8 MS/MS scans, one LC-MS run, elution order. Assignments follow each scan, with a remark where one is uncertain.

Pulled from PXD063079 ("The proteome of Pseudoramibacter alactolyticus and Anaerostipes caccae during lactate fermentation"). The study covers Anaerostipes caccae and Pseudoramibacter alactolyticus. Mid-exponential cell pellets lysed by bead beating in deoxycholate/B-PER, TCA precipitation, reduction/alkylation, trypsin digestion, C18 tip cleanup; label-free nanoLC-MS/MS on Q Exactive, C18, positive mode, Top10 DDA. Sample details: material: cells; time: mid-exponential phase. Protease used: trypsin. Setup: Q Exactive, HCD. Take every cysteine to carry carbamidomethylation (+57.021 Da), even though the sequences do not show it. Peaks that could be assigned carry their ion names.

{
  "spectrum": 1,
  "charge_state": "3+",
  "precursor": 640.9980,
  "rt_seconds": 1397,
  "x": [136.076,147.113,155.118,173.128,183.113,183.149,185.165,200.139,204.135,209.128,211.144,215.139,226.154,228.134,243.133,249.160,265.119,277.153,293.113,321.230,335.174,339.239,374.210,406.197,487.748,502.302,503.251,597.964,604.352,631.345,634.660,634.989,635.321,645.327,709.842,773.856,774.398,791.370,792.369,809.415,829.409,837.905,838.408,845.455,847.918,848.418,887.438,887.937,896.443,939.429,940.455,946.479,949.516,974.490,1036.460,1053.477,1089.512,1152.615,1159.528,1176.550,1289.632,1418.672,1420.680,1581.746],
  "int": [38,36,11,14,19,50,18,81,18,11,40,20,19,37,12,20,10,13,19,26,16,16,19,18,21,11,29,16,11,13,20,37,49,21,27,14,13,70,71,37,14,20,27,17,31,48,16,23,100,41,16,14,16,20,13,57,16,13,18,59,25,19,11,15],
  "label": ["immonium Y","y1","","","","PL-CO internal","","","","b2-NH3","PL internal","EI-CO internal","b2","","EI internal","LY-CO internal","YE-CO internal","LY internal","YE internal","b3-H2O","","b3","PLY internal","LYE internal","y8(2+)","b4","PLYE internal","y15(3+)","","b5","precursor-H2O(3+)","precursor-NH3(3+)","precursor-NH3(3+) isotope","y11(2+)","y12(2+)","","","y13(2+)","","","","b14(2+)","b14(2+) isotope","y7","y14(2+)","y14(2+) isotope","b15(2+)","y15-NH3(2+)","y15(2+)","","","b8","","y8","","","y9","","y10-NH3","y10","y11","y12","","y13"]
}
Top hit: KPLYEISDEAERENVK via the M+1 peak - 99%
PTMs: none; Theoretical neutral mass: 1918.9636 Da; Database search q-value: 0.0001

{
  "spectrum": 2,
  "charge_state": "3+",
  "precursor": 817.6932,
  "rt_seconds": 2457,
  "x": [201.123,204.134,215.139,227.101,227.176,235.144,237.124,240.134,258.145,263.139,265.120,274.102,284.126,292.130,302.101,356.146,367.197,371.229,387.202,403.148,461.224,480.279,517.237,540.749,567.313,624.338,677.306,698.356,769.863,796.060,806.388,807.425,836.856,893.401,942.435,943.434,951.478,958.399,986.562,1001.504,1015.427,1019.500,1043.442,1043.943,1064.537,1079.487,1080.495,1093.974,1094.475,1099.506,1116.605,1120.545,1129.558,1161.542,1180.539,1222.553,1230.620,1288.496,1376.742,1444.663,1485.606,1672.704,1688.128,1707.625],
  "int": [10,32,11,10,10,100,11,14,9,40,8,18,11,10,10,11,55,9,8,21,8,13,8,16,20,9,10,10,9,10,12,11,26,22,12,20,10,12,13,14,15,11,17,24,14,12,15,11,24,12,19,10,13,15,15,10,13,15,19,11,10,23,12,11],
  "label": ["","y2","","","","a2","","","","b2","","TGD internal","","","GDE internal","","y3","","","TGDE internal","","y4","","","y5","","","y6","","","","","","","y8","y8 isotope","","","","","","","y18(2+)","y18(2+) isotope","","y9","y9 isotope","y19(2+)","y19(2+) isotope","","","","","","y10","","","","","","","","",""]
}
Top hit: VYTGDEINDDFTHDEMSIYGK via the M+2 peak - 90% or VYTGDEIN[+0.9840]DDFTHDEMSIYGK via the M+1 peak - 10%
PTMs: none; Theoretical neutral mass: 2448.0427 Da; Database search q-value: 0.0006

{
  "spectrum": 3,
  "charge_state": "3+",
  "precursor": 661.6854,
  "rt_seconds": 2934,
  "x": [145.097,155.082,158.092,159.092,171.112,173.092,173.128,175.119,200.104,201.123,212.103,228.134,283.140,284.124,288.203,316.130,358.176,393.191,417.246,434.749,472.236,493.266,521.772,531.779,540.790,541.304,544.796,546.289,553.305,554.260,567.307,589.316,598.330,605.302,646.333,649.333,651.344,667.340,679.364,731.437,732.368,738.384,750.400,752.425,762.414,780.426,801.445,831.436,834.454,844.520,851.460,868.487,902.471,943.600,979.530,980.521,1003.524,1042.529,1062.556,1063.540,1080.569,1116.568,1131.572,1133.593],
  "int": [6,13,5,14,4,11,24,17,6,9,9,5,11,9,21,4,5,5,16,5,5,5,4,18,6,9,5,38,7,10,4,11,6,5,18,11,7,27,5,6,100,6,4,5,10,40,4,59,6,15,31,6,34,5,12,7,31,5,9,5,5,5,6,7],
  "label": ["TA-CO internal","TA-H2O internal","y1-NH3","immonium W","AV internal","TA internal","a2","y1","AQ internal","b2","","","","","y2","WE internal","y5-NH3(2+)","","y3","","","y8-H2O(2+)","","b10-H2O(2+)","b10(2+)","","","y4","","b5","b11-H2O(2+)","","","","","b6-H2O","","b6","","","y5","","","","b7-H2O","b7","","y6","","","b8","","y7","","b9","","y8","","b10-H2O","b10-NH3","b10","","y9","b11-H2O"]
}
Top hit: TVDHTLLAQTAVWEEIR via the M+1 peak - 99%
PTMs: none; Theoretical neutral mass: 1981.0269 Da; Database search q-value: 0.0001

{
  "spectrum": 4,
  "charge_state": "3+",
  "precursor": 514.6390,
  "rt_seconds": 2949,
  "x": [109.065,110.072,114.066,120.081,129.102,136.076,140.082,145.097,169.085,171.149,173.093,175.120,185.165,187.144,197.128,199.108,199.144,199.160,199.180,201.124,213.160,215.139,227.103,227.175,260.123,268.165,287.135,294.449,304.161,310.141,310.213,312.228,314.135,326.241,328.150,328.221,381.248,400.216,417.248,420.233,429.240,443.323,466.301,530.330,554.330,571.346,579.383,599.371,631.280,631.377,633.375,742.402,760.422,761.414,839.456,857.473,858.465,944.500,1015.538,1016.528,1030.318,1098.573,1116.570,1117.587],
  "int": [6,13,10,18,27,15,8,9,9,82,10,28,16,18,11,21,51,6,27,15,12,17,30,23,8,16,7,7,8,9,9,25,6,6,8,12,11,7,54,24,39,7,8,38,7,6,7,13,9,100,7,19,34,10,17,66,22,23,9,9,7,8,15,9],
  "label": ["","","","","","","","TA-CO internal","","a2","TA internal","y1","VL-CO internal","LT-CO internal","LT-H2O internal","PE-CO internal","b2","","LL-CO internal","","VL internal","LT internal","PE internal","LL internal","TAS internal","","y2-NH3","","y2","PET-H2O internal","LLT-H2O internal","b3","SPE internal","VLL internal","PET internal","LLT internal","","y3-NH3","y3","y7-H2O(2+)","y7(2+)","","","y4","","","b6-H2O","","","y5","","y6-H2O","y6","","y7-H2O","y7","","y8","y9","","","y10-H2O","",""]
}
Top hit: VVLLTASPETILER via the M+1 peak - 99%
PTMs: none; Theoretical neutral mass: 1539.8872 Da; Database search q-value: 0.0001

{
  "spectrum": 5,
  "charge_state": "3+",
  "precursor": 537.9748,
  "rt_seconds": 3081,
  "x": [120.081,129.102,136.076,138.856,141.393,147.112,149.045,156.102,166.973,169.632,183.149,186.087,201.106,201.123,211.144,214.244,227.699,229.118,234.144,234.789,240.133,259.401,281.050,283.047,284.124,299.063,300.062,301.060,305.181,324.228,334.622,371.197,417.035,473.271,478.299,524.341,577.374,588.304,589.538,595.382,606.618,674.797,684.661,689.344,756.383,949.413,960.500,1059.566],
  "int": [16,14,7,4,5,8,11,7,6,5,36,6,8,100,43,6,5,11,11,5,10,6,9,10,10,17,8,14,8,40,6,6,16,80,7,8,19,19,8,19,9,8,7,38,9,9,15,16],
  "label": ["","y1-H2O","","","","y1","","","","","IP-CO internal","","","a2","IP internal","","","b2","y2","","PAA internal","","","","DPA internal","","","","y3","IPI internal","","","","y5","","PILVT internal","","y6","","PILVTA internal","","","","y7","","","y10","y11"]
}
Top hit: DIPILVTAVTDPAASK via the M+1 peak - 99%
PTMs: none; Theoretical neutral mass: 1609.8927 Da; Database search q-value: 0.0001

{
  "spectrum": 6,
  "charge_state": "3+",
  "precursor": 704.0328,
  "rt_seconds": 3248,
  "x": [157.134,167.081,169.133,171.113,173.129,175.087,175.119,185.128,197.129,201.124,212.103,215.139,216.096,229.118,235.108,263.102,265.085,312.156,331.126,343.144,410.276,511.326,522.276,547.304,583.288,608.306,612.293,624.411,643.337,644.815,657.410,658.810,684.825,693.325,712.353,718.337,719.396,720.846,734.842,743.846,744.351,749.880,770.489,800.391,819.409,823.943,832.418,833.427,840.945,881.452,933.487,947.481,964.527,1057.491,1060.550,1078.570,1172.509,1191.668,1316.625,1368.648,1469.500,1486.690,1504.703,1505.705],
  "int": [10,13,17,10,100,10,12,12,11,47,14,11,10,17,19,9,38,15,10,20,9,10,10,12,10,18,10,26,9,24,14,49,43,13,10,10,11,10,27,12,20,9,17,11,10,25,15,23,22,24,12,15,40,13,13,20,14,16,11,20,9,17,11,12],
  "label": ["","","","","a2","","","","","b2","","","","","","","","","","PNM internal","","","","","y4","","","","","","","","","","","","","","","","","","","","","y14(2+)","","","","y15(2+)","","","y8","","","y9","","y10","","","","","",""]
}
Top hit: TVFDPNMILNPGKVCYKL via the M+1 peak - 90%
PTMs: only the fixed ones; Theoretical neutral mass: 2108.0799 Da; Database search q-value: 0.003

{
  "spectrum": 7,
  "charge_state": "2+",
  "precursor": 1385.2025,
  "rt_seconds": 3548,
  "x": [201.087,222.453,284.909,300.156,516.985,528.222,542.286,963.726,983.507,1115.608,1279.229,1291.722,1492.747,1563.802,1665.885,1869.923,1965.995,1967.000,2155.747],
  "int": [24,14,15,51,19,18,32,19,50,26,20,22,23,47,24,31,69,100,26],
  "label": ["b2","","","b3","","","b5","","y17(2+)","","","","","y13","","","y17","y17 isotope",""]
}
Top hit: AEVIEFNPGFTPDNKYVEIMEVVK via the M+1 peak - 55% or anything else - 45%

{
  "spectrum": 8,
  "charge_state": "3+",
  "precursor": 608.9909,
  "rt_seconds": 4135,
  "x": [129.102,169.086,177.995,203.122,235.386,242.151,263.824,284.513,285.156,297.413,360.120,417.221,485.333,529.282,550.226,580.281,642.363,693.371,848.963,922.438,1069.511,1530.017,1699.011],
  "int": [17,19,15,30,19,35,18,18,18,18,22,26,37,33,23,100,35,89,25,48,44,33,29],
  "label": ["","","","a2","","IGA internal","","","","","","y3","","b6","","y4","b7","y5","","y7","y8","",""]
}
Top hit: MVGIGAIIFNDLYNQR via the M+1 peak - 90%
PTMs: none; Theoretical neutral mass: 1822.9400 Da; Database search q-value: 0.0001